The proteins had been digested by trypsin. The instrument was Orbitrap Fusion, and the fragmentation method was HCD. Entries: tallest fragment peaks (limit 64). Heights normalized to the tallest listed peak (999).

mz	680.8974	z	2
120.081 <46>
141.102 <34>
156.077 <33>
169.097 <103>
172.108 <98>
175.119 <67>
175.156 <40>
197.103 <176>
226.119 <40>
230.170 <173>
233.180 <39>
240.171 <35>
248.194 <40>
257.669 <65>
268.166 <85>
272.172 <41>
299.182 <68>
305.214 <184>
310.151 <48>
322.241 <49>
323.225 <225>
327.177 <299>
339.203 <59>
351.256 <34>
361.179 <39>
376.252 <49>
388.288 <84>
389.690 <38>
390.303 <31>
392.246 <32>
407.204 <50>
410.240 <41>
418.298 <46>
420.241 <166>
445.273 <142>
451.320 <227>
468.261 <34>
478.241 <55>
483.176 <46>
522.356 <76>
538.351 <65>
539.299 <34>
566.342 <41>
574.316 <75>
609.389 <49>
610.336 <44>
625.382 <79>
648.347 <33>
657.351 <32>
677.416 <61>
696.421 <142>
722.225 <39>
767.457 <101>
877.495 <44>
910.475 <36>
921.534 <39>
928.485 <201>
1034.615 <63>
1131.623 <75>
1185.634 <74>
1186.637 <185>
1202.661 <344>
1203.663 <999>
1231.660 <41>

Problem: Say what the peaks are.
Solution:
451.320 → y1 +K[TMTpro]
538.351 → y2 +S
625.382 → y3 +S
696.421 → y4 +A
767.457 → y5 +A
1034.615 → y8 +PAV
327.177 → b3 +[Acetyl]-AGR
910.475 → b10
310.151 → b3-NH3
407.204 → b4-NH3
478.241 → b5-NH3
648.347 → b7-NH3
299.182 → a3
268.166 → int PAV
339.203 → int PAVA
410.240 → int PAVAA
305.214 → tag ion

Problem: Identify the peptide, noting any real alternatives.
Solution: {"[Acetyl]-AGRPAVAASSK[TMTpro]": "99%"}

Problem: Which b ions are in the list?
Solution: b3 and b10.